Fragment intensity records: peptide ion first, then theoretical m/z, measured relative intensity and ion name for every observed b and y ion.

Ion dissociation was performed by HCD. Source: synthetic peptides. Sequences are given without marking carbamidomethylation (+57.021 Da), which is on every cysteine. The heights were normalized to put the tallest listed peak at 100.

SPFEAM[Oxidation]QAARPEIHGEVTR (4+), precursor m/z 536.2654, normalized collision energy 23
185.092;12 = b2
406.225;25 = y7²⁺
561.299;50 = y5
604.300;38 = y16³⁺
653.323;100 = y17³⁺
666.306;12 = b12²⁺

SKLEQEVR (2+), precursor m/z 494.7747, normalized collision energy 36
175.119;19 = y1
216.134;26 = b2
274.187;11 = y2
329.218;11 = b3
403.230;6 = y3
451.259;7 = y7²⁺
458.261;1 = b4
531.289;27 = y4
660.331;54 = y5
773.415;100 = y6

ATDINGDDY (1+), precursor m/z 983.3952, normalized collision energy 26
173.092;5 = b2
288.119;100 = b3
297.108;11 = y2
401.203;51 = b4
469.157;9 = y4
515.246;37 = b5
572.267;24 = b6
583.199;88 = y5
687.294;37 = b7
696.284;20 = y6
811.310;13 = y7

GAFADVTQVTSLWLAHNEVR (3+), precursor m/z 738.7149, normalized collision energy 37
129.066;11 = b2
175.119;28 = y1
202.119;3 = y3²⁺
274.187;31 = y2
276.134;72 = b3
327.670;4 = y5²⁺
347.171;9 = b4
403.230;6 = y3
419.730;3 = y7²⁺
462.198;11 = b5
512.770;11 = y8²⁺
517.273;28 = y4
561.267;8 = b6
569.312;10 = y9²⁺
612.828;7 = y10²⁺
654.332;57 = y5
662.314;5 = b7
663.352;14 = y11²⁺
712.886;8 = y12²⁺
725.369;96 = y6
776.915;5 = y13²⁺
827.439;9 = y14²⁺
838.453;90 = y7
934.487;3 = y16²⁺
1024.532;100 = y8
1137.616;33 = y9
1224.648;54 = y10
1325.696;82 = y11
1424.765;36 = y12
1552.823;6 = y13
1653.871;3 = y14

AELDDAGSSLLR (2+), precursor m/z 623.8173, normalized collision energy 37
175.119;29 = y1
201.087;100 = b2
288.203;7 = y2
314.171;5 = b3
401.287;5 = y3
429.198;3 = b4
488.319;12 = y4
575.351;16 = y5
632.373;77 = y6
703.410;77 = y7
818.437;61 = y8
933.464;66 = y9
1046.548;34 = y10

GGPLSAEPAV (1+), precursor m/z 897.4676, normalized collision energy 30
189.123;23 = y2
212.103;33 = b3
286.176;100 = y3
325.187;24 = b4
412.219;29 = b5
415.219;13 = y4
483.256;19 = b6
612.299;49 = b7
780.389;9 = b9
783.425;9 = y8

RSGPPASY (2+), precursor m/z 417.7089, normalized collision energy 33
182.081;100 = y1
199.611;7 = b4²⁺
244.140;4 = b2
248.137;4 = b5²⁺
269.113;50 = y2
283.656;1 = b6²⁺
301.162;91 = b3
327.172;2 = b7²⁺
398.215;30 = b4
437.203;1 = y4
495.267;8 = b5
566.305;83 = b6
653.337;54 = b7

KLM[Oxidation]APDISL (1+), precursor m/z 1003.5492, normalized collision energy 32
219.134;4 = y2
242.186;6 = b2
332.218;6 = y3
389.222;33 = b3
460.259;100 = b4
544.298;97 = y5
557.312;5 = b5
615.335;33 = y6
672.339;67 = b6
762.370;5 = y7
785.423;46 = b7
872.455;23 = b8
875.454;4 = y8

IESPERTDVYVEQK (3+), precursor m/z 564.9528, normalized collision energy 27
147.113;2 = y1
243.134;23 = b2
275.171;3 = y2
330.166;3 = b3
404.214;2 = y3
503.282;2 = y4
569.299;1 = y9²⁺
666.346;3 = y5
682.346;22 = y11²⁺
725.862;100 = y12²⁺
765.414;1 = y6
790.384;33 = y13²⁺

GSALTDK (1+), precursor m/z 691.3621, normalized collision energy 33
145.061;2 = b2
147.113;32 = y1
216.098;33 = b3
262.140;53 = y2
329.182;23 = b4
363.187;100 = y3
430.230;15 = b5
476.271;31 = y4
545.257;4 = b6
547.309;17 = y5
634.341;4 = y6

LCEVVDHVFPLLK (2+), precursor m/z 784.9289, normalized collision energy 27
147.113;55 = y1
260.197;37 = y2
274.122;56 = b2
403.165;77 = b3
470.334;91 = y4
502.233;33 = b4
583.850;19 = y10²⁺
598.792;21 = b10²⁺
601.301;18 = b5
617.402;38 = y5
648.372;30 = y11²⁺
655.334;15 = b11²⁺
716.471;21 = y6
728.387;71 = y12²⁺
853.387;21 = b7
853.529;35 = y7
952.456;47 = b8
968.556;64 = y8
1067.625;81 = y9
1099.524;100 = b9
1166.693;44 = y10
1295.736;56 = y11
1309.661;56 = b11
1422.745;35 = b12

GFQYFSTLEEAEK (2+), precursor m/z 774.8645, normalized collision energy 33
147.113;14 = y1
205.097;52 = b2
276.155;8 = y2
333.156;70 = b3
347.193;26 = y3
476.235;33 = y4
496.219;17 = b4
605.278;34 = y5
643.287;4 = b5
718.362;25 = y6
819.409;32 = y7
906.441;100 = y8
1053.510;99 = y9
1216.573;80 = y10
1344.632;6 = y11

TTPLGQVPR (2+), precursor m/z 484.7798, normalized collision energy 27
203.103;9 = b2
272.172;2 = y2
371.240;1 = y3
383.732;100 = y7²⁺
434.256;2 = y8²⁺
499.299;1 = y4
556.320;18 = y5
669.404;7 = y6
766.457;31 = y7

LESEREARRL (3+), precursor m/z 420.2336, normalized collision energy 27
243.134;9 = b2
400.746;4 = y6²⁺
465.267;4 = y7²⁺
486.249;2 = b8²⁺
508.783;100 = y8²⁺
564.299;17 = b9²⁺
573.305;85 = y9²⁺